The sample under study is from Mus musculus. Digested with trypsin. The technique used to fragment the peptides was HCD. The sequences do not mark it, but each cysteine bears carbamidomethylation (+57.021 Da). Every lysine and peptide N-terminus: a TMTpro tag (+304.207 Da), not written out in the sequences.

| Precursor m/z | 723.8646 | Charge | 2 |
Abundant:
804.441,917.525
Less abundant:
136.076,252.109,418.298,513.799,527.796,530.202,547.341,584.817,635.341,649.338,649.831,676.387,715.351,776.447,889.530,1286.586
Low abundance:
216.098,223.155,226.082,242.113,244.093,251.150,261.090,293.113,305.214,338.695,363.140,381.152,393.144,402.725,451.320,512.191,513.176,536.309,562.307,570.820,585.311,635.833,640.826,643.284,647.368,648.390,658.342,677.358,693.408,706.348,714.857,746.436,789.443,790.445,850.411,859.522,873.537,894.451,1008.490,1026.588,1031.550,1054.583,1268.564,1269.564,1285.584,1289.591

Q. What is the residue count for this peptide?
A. Number of residues: 9.

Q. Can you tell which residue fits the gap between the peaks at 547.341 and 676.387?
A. It works out to 129.046, which fits glutamate (E) (residue mass 129.043).

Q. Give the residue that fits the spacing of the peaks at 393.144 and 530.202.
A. The residue matching the gap of 137.058 is histidine (H), residue mass 137.059.

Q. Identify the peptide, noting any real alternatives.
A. LEEQLHNEM (very high, 99%)

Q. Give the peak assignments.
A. 393.144 is y3+; 530.202 is y4+; 643.284 is y5+; 418.298 is b1+; 547.341 is b2+; 676.387 is b3+; 804.441 is b4+; 917.525 is b5+; 1054.583 is b6+; 527.796 is b6++; 584.817 is b7++; 649.338 is b8++; 261.090 is y2-H2O+; 512.191 is y4-H2O+; 513.176 is y4-NH3+; 640.826 is b8-NH3++; 648.390 is a3+; 776.447 is a4+; 889.530 is a5+; 1026.588 is a6+; 714.857 is prec-H2O++; 715.351 is prec-NH3++; 216.098 is int. NE-CO; 223.155 is int. LH-CO; 226.082 is int. NE-H2O; 244.093 is int. NE; 251.150 is int. LH; 252.109 is int. HN; 363.140 is int. HNE-H2O; 381.152 is int. HNE; 305.214 is intact tag

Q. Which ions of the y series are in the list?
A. y3, y4 and y5.

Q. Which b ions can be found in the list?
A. b1, b2, b3, b4, b5, b6, b7 and b8.

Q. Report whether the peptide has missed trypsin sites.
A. Zero.